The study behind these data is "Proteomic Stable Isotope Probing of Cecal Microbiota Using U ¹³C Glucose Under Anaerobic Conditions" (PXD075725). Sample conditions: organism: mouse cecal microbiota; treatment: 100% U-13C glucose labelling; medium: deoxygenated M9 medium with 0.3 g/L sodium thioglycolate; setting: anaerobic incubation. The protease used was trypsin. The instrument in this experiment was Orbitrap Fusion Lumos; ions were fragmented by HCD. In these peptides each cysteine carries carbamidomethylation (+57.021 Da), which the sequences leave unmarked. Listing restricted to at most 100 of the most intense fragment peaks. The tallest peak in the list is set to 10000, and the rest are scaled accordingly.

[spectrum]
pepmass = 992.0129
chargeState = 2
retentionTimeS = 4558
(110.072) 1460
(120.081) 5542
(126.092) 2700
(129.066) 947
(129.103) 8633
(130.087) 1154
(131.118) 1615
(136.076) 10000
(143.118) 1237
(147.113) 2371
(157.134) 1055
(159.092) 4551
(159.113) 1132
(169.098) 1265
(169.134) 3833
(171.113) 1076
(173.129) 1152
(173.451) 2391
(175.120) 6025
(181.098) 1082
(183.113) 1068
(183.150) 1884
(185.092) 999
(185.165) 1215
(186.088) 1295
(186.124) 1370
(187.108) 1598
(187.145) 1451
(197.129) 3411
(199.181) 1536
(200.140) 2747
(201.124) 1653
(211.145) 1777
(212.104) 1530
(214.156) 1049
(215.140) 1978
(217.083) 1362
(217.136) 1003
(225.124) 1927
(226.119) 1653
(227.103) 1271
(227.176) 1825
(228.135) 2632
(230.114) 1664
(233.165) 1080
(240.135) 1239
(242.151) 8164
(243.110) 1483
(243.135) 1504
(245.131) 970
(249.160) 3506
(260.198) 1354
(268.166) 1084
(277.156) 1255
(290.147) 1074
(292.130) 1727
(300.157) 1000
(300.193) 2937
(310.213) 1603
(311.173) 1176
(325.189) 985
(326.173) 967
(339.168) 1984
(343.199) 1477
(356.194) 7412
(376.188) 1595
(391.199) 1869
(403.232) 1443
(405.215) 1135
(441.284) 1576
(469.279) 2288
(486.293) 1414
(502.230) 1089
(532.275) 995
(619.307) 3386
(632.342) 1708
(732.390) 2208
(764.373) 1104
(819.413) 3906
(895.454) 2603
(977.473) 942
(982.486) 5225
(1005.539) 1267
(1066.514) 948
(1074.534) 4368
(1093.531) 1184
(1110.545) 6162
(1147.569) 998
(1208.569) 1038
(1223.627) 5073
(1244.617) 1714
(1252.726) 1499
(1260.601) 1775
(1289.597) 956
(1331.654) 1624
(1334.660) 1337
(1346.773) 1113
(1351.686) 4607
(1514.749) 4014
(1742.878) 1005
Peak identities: y1 +R = 175.120; y2 +D = 290.147; y3 +I = 403.232; y4 +E = 532.275; y5 +S = 619.307; y6 +L = 732.390; y7 +Y = 895.454; y8 +S = 982.486; y9 +Q = 1110.545; y10 +L = 1223.627; y11 +Q = 1351.686; y12 +Y = 1514.749; b2 +LQ = 242.151; b3 +N = 356.194; b4 +L = 469.279; b5 +Y = 632.342; y11-NH3 = 1334.660; b2-NH3 = 225.124; b3-NH3 = 339.168; a2 = 214.156; a4 = 441.284; NLY internal = 391.199; LYQ internal = 405.215; imm. Y = 136.076
Assignment: LQNLYQLQSYLSEIDR, probability 99%
Modifications: none
Molecular formula: C88H139N23O29
Error: +0.2 ppm
Explained intensity: 38%
Backbone bonds with an ion: 14 of 15
Observed mass: 1982.011 Da
Residues the ladder does not order: L1-Q2